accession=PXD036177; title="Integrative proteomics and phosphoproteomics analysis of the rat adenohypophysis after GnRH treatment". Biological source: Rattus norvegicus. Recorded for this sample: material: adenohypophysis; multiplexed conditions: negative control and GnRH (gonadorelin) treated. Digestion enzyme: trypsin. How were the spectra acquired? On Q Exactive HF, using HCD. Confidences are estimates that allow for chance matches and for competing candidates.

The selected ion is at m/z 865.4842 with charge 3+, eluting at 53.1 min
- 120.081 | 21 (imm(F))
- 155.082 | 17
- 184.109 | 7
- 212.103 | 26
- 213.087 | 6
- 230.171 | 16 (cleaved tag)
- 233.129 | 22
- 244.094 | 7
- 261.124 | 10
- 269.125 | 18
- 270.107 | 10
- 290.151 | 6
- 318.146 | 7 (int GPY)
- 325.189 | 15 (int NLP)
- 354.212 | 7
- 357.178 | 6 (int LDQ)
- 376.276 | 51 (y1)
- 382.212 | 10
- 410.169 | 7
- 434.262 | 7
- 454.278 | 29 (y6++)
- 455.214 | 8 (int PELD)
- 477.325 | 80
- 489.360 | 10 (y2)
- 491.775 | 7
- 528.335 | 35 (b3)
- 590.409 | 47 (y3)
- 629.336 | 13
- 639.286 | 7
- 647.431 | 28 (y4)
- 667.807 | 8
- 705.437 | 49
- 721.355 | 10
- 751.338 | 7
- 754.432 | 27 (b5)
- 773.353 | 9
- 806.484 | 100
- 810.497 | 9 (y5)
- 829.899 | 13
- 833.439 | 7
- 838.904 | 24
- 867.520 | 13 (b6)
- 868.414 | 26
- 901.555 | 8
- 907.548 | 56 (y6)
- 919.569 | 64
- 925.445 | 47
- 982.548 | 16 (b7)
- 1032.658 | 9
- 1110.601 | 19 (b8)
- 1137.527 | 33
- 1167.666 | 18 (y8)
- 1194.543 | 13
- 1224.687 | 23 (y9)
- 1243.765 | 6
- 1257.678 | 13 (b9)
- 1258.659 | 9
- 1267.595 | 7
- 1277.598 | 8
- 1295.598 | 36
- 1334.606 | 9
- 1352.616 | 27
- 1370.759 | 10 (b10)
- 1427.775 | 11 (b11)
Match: [+229.1629]-ANLPELDQFLGPYPYGTLK[+229.1629]
Confidence in the match: 0.99
Could also be: nothing close
Mods: a TMT 6/10/11-plex tag on the N-terminus and a TMT 6/10/11-plex tag on K19; Monoisotopic mass: 2593.4198 Da; Cleavages seen: 14 of 18; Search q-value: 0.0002; Protein's organism: Rattus norvegicus; Precursor neutral mass: 2593.431 Da; Residues whose order the peaks leave open: A1-L3, P4-E5, P12-Y13